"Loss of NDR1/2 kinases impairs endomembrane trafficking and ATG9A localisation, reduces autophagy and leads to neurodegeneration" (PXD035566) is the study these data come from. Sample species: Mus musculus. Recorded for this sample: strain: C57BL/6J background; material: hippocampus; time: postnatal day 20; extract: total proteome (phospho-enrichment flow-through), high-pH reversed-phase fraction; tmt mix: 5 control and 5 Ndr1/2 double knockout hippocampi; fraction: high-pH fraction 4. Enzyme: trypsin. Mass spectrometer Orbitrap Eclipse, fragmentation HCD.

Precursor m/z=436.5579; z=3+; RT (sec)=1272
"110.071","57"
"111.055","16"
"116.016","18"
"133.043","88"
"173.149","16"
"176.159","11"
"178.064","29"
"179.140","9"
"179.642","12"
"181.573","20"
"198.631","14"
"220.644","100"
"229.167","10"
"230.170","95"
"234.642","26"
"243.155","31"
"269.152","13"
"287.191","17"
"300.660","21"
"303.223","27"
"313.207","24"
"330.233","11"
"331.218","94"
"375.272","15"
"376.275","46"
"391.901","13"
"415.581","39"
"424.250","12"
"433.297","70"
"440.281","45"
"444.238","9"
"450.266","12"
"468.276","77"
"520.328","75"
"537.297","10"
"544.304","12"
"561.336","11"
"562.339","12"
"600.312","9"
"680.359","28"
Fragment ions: {"376.275": "y1+ +K(+229.16)", "433.297": "y2+ +G", "520.328": "y3+ +S", "680.359": "y4+ +C(+57.02)", "331.218": "b1+ +(+229.16)-T", "468.276": "b2+ +H", "234.642": "b2++", "450.266": "b2-H2O+", "303.223": "a1+", "440.281": "a2+", "600.312": "a3+", "110.071": "immonium H", "133.043": "immonium C(cam)", "230.170": "whole tag"}
Peptide call: (+229.16)-THC(+57.02)C(+57.02)SGK(+229.16)
Assignment confidence: 99%
Mods: a TMT 6/10/11-plex tag on the N-terminus, carbamidomethylation on C3, carbamidomethylation on C4 and a TMT 6/10/11-plex tag on K7 | Molecular formula: C47[13C]8H92N14[15N]2O16S2 | Precursor mass error: -0.7 ppm | Bonds covered: 6 of 6 | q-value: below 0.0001 | Taxon: Mus musculus | Order taken from the database: none